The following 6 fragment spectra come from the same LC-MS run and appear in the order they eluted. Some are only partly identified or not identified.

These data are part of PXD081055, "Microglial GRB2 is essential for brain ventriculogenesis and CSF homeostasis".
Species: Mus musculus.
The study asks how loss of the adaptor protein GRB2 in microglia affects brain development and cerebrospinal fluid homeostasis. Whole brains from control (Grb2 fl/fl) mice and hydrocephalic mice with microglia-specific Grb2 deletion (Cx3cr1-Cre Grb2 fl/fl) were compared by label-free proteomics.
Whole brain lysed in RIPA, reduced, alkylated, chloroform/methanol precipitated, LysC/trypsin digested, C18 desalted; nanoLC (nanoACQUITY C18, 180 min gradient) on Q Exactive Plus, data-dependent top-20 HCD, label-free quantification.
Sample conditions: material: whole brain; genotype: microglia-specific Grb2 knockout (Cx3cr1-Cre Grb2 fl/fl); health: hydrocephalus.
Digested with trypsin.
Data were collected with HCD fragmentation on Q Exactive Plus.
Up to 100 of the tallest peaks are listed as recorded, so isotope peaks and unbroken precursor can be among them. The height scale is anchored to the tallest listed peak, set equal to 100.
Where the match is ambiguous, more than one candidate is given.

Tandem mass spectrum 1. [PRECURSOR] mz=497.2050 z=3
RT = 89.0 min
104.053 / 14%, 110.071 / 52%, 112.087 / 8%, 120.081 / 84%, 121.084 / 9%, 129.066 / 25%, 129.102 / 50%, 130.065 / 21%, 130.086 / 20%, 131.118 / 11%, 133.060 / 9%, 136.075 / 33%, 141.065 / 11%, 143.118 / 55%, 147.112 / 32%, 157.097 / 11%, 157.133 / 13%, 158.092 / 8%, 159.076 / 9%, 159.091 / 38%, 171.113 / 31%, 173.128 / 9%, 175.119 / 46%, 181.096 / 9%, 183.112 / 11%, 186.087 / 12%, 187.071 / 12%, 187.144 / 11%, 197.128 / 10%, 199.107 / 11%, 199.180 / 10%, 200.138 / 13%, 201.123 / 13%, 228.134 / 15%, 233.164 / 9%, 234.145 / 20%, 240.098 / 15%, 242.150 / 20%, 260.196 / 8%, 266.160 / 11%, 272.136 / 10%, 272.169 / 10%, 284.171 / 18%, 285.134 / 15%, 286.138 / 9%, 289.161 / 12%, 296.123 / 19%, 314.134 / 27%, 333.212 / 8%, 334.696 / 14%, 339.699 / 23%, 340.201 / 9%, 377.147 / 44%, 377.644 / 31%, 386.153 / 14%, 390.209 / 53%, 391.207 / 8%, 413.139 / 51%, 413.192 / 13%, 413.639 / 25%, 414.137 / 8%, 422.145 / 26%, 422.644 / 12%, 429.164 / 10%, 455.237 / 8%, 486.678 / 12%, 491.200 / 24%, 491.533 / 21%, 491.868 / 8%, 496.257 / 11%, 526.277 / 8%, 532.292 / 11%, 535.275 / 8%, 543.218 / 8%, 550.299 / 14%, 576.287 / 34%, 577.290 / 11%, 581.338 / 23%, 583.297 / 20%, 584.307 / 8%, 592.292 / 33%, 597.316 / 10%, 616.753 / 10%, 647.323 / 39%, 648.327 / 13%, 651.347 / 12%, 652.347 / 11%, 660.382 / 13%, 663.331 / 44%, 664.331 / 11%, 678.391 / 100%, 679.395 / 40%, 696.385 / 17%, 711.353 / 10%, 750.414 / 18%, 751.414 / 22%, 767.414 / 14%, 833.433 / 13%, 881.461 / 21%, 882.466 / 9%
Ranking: {"EQFLDGDAWTNR with a calcium ion in place of two protons (+37.947 Da); the site is not settled": 0.90}
Peak identities:
175.12,y1 +R
289.16,y2 +N
390.21,y3 +T
576.29,y4 +W
647.32,y5 +A
429.16,y7++ +GD(+37.95)
486.68,y8++ +D
543.22,y9++ +L
616.75,y10++ +F
158.09,y1-NH3
272.14,y2-NH3
240.10,b2-H2O
491.20,precursor-H2O+++
286.14,int. LDG
112.09,immonium R-NH3
120.08,immonium F
159.09,immonium W
121.08,immonium F M+1
491.53,precursor-H2O+++ M+1
491.87,precursor-H2O+++ M+2
577.29,y4 M+1
648.33,y5 M+1

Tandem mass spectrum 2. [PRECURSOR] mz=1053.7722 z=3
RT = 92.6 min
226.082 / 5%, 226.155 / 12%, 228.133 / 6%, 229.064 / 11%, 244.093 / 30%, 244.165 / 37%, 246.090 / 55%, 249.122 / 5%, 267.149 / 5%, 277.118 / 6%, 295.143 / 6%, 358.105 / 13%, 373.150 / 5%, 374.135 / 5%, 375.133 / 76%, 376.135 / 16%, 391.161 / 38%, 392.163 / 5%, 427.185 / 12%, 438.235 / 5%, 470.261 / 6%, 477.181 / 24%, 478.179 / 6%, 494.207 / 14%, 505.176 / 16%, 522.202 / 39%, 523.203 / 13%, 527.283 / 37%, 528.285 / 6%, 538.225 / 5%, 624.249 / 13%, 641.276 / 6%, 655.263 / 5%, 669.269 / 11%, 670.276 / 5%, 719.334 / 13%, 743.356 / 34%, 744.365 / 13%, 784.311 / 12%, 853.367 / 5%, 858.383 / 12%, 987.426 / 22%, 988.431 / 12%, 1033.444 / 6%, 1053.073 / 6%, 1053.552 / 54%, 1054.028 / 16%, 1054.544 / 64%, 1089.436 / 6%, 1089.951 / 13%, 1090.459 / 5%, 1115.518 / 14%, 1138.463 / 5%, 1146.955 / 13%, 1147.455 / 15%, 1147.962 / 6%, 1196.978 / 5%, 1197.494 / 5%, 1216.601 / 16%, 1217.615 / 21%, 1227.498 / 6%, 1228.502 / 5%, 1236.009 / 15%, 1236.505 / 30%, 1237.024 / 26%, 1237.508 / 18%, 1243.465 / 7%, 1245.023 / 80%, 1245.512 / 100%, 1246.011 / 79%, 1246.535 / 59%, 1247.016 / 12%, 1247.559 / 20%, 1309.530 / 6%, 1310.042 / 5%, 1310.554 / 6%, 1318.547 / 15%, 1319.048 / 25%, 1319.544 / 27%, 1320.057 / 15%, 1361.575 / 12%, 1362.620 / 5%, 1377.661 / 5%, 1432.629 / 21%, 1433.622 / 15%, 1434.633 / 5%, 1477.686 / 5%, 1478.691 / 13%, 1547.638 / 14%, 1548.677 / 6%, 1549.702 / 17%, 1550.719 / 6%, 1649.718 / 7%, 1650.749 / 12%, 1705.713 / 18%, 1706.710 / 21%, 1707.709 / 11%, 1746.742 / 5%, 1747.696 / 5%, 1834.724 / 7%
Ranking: {"MNEFFPVDDNNEGTDADMKEDSEGPEPK with an M+2 precursor": 0.99}
Peak identities:
244.17,y2 +PK
470.26,y4 +PE
527.28,y5 +G
743.36,y7 +SE
858.38,y8 +D
987.43,y9 +E
1115.52,y10 +K
1361.58,y12 +DM
1432.63,y13 +A
1547.64,y14 +D
1705.71,y16 +GT
853.37,y16++
1089.44,y20++
1146.96,y21++ +D
1245.02,y23++ +PV
1318.55,y24++ +F
246.09,b2 +MN
375.13,b3 +E
522.20,b4 +F
669.27,b5 +F
226.16,y2-H2O
1236.01,y23-H2O++
1236.51,y23-NH3++
229.06,b2-NH3
358.11,b3-NH3
505.18,b4-NH3
494.21,a4
641.28,a5
226.08,int. NE-H2O
244.09,int. NE
249.12,int. EF-CO
267.15,int. FF-CO
277.12,int. EF
295.14,int. FF
373.15,int. NEF-H2O
391.16,int. NEF
427.19,int. PVDD
538.23,int. NEFF
655.26,int. PVDDNN
376.14,b3 M+1
392.16,int. NEF M+1
523.20,b4 M+1
528.29,y5 M+1
670.28,b5 M+1
744.37,y7 M+1
988.43,y9 M+1
1147.46,y21++ M+1
1147.96,y21++ M+2
1319.05,y24++ M+1
1319.54,y24++ M+2
1433.62,y13 M+1
1434.63,y13 M+2
1706.71,y16 M+1
1707.71,y16 M+2

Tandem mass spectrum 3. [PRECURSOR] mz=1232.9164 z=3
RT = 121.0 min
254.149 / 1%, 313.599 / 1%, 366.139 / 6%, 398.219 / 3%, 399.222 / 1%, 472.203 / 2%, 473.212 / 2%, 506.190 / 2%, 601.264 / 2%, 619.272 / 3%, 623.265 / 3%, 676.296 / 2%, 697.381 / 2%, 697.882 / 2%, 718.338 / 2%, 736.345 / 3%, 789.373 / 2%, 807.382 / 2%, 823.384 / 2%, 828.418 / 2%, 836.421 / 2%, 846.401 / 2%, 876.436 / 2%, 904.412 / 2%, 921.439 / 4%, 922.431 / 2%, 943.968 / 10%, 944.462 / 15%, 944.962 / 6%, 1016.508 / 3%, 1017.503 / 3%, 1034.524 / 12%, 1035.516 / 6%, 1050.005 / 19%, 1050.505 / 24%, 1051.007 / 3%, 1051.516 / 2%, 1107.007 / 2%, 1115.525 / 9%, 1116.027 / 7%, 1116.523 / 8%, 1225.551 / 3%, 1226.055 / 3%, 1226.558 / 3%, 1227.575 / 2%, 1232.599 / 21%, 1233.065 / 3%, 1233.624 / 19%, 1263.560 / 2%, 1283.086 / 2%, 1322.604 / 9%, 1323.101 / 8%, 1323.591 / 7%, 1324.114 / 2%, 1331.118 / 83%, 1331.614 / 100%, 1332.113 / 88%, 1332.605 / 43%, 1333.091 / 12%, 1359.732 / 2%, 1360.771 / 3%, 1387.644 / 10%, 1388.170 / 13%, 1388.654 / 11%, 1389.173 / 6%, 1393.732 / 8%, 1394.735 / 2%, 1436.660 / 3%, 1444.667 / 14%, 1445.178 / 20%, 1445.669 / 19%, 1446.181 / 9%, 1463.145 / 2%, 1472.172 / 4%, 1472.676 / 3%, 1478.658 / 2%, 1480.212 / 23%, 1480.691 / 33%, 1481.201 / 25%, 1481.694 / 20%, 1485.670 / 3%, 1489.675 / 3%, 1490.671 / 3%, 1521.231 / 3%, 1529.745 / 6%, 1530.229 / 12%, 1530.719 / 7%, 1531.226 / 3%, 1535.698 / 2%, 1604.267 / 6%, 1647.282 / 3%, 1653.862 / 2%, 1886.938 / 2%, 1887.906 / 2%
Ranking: {"LSDSSFVANLPNGYMPDLQRPESSSSSPASPATER with an M+2 precursor": 0.90}
Peak identities:
828.42,y8
1263.56,y13
1489.68,y15 +PE
823.38,y16++ +R
1886.94,y18 +LQ
943.97,y18++
1050.01,y20++ +PD
1115.53,y21++ +M
1225.55,y23++ +GY
1331.12,y25++ +PN
1387.64,y26++ +L
1444.67,y27++ +N
1480.21,y28++ +A
1529.75,y29++ +V
736.35,b7
807.38,b8 +A
921.44,b9 +N
1034.52,b10 +L
1107.01,y21-NH3++
1322.60,y25-NH3++
1521.23,y29-NH3++
472.20,b5-H2O
619.27,b6-H2O
718.34,b7-H2O
789.37,b8-H2O
904.41,b9-NH3
1016.51,b10-H2O
1017.50,b10-NH3
944.46,y18++ M+1
944.96,y18++ M+2
1050.51,y20++ M+1
1051.01,y20++ M+2
1051.52,y20++ M+3
1116.03,y21++ M+1
1116.52,y21++ M+2
1226.06,y23++ M+1
1226.56,y23++ M+2
1323.10,y25-NH3++ M+1
1323.59,y25-NH3++ M+2
1331.61,y25++ M+1
1332.11,y25++ M+2
1332.61,y25++ M+3
1445.18,y27++ M+1
1445.67,y27++ M+2
1446.18,y27++ M+3
1490.67,y15 M+1

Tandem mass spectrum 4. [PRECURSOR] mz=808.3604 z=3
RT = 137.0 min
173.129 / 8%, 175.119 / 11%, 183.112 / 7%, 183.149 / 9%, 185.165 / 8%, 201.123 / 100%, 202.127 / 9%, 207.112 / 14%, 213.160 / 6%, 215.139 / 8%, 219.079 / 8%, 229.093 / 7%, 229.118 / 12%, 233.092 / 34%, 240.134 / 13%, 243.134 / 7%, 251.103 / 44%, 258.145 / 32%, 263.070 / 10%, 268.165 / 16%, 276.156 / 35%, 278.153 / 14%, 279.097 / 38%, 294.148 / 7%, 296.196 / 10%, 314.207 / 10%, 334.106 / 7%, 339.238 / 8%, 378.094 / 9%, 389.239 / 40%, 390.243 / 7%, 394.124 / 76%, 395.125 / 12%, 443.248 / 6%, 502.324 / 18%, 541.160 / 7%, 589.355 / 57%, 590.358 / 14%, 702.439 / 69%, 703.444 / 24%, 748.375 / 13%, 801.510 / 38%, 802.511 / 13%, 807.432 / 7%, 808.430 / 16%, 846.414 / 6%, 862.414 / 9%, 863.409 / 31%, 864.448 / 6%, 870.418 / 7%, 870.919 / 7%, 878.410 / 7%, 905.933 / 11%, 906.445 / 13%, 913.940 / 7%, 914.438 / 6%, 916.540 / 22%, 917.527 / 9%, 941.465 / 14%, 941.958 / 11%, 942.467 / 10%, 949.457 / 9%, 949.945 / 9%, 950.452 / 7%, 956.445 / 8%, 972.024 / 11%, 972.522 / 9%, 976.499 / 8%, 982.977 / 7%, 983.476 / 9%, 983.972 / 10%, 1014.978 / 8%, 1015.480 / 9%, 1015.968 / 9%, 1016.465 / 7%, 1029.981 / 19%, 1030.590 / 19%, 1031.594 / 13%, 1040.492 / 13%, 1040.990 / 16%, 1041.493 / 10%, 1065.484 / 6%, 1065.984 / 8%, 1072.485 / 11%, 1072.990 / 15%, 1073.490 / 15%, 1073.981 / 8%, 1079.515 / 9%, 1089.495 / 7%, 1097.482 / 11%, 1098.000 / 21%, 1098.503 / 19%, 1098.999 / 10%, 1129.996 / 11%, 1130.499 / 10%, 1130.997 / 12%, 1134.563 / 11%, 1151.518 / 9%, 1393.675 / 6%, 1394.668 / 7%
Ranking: {"YDLDGDASMAKAVTGVVC(+57.02)YAC(+57.02)R with an M+1 precursor": 0.25}
Peak identities:
175.12,y1 +R
1015.97,y19++
1072.49,y20++ +L
1130.00,y21++ +D
279.10,b2 +YD
863.41,y16-H2O++
949.46,y18-H2O++
949.95,y18-NH3++
251.10,a2
950.45,y18-NH3++ M+1
1016.47,y19++ M+1
1072.99,y20++ M+1
1073.49,y20++ M+2
1130.50,y21++ M+1
1131.00,y21++ M+2

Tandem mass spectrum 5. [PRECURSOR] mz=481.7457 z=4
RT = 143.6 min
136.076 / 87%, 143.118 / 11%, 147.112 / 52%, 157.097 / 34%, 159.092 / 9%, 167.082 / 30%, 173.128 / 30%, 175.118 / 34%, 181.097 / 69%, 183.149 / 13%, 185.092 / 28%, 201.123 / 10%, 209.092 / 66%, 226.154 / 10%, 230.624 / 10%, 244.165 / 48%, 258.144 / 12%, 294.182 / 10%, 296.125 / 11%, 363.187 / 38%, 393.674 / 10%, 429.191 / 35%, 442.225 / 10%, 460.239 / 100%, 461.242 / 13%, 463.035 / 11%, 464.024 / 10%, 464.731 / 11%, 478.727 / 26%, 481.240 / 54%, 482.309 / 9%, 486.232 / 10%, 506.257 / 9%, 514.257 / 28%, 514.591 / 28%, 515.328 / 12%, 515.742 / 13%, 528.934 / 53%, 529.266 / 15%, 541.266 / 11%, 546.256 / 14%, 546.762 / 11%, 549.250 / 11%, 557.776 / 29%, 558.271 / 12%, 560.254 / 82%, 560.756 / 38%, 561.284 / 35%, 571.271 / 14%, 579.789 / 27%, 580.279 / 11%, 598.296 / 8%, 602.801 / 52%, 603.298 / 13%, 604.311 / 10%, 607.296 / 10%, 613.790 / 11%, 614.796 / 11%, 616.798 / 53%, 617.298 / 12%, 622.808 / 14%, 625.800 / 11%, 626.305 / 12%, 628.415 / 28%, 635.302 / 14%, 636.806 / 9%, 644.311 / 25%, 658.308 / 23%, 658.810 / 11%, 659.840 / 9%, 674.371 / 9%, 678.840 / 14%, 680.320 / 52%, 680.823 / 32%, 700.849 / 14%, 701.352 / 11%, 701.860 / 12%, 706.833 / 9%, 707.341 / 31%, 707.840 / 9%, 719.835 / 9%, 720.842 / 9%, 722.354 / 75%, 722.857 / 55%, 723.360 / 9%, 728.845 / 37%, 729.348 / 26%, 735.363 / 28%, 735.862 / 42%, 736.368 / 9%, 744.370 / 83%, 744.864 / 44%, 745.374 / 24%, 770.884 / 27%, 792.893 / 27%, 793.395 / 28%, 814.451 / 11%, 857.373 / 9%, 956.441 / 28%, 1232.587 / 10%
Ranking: {"EPLPSLEAVYLITPSEK with a calcium ion in place of two protons (+37.947 Da); the site is not settled": 0.90}
Peak identities:
147.11,y1 +K
363.19,y3 +SE
460.24,y4 +P
230.62,y4++
561.28,y5 +T
674.37,y6 +I
644.31,y11++
700.85,y12++ +L
744.37,y13++ +S
792.89,y14++ +P
258.14,y2-H2O
442.23,y4-H2O
635.30,y11-H2O++
735.36,y13-H2O++
735.86,y13-NH3++
209.09,b2-H2O
506.26,b5-H2O
857.37,b8-H2O
956.44,b9-H2O
1232.59,b11-H2O
136.08,immonium Y
461.24,y4 M+1
701.35,y12++ M+1
701.86,y12++ M+2
736.37,y13-NH3++ M+1
793.40,y14++ M+1

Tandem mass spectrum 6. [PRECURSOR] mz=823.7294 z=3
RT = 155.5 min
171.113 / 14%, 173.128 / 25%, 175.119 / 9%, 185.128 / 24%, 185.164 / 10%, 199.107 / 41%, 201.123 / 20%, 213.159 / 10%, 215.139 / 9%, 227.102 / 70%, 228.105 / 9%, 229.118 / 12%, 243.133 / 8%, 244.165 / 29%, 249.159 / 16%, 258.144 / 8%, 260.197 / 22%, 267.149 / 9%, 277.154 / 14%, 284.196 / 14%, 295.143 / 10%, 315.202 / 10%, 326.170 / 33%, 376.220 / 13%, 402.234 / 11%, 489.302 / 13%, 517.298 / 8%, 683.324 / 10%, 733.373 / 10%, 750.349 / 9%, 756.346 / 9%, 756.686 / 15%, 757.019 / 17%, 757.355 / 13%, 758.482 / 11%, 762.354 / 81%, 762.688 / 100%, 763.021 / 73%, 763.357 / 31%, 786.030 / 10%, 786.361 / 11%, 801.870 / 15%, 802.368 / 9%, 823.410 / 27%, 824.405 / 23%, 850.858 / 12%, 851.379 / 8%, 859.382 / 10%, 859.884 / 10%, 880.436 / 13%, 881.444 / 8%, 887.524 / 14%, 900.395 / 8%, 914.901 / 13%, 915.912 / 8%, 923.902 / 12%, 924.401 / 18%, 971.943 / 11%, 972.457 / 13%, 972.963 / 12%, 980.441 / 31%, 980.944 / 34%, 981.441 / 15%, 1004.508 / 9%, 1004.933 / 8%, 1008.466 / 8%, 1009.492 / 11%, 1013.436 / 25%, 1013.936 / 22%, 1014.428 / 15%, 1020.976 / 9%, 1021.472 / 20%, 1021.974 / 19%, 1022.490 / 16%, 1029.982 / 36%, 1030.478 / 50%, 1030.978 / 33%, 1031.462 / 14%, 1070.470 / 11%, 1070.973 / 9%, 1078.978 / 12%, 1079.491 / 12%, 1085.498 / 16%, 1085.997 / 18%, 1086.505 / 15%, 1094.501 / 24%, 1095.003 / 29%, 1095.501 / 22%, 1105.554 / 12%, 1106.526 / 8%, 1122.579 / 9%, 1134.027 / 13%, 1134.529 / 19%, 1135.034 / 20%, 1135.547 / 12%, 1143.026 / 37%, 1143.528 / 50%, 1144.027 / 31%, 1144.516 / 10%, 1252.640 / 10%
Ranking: {"LAPEVLEDLVQNTEFSEQELK + a calcium ion in place of two protons (+37.947 Da) (site open)": 0.90}
Peak identities:
260.20,y2 +LK
517.30,y4 +QE
733.37,y6 +SE
880.44,y7 +F
1009.49,y8 +E
859.38,y14++
923.90,y15++ +E
980.44,y16++ +L
1029.98,y17++ +V
1094.50,y18++ +E
1143.03,y19++ +P
762.35,y19+++
786.03,y20+++ +A
185.13,b2 +LA
914.90,y15-H2O++
1020.98,y17-H2O++
1021.47,y17-NH3++
1085.50,y18-H2O++
1134.03,y19-H2O++
326.17,int. PEV
762.69,y19+++ M+1
763.02,y19+++ M+2
763.36,y19+++ M+3
786.36,y20+++ M+1
859.88,y14++ M+1
881.44,y7 M+1
924.40,y15++ M+1
980.94,y16++ M+1
981.44,y16++ M+2
1021.97,y17-NH3++ M+1
1030.48,y17++ M+1
1030.98,y17++ M+2
1086.00,y18-H2O++ M+1
1086.51,y18-H2O++ M+2
1095.00,y18++ M+1
1095.50,y18++ M+2
1134.53,y19-H2O++ M+1
1135.03,y19-H2O++ M+2
1143.53,y19++ M+1
1144.03,y19++ M+2